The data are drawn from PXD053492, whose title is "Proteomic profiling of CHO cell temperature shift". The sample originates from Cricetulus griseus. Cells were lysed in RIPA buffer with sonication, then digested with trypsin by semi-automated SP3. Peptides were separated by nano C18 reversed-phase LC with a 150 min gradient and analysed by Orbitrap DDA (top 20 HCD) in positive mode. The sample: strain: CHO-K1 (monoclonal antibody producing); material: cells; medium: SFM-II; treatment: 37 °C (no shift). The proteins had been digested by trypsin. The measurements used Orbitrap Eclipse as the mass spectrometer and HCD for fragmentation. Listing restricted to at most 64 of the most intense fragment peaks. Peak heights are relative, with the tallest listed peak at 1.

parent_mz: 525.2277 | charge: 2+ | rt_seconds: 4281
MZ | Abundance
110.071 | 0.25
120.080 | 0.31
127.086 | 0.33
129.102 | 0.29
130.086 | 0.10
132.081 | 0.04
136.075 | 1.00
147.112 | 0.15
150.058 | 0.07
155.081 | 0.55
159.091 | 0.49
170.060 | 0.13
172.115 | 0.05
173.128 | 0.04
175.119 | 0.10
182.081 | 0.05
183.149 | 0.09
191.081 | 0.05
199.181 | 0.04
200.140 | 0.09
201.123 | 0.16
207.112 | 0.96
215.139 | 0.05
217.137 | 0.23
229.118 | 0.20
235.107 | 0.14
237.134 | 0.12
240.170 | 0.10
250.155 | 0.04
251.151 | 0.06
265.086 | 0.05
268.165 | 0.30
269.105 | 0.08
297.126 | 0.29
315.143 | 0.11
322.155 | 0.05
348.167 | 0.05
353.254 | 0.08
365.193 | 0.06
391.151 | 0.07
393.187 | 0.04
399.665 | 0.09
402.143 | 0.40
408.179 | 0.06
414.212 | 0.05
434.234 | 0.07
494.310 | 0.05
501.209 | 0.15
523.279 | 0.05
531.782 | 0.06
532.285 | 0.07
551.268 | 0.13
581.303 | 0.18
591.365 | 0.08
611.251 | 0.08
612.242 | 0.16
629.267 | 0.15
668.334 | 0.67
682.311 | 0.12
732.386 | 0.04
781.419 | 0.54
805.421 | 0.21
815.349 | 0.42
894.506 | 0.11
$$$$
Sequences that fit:
1. AYWQVHMD | secure
Modified residues: none | Theoretical neutral mass: 1048.4437 Da | Precursor error: -2.7 ppm | Share of listed intensity explained: 42% | Cleavages seen: 5 of 7 | Protein match: Cathepsin D (Ctsd, G3I4W7) | Location: 264-271 | Species: Cricetulus griseus | Precursor neutral mass: 1048.441 Da | Termini: one end was not made by the enzyme
Ions assigned: {"136.075": "imm Y", "207.112": "a2", "159.091": "imm W", "815.349": "y6", "402.143": "y3", "110.071": "imm H", "612.242": "y5-NH3", "629.267": "y5", "501.209": "y4", "235.107": "b2", "551.268": "internal WQVH", "315.143": "y5^2", "399.665": "y6-NH3^2", "611.251": "y5-H2O", "408.179": "y6^2", "365.193": "internal QVH", "414.212": "internal WQV", "265.086": "y2", "393.187": "b6^2"}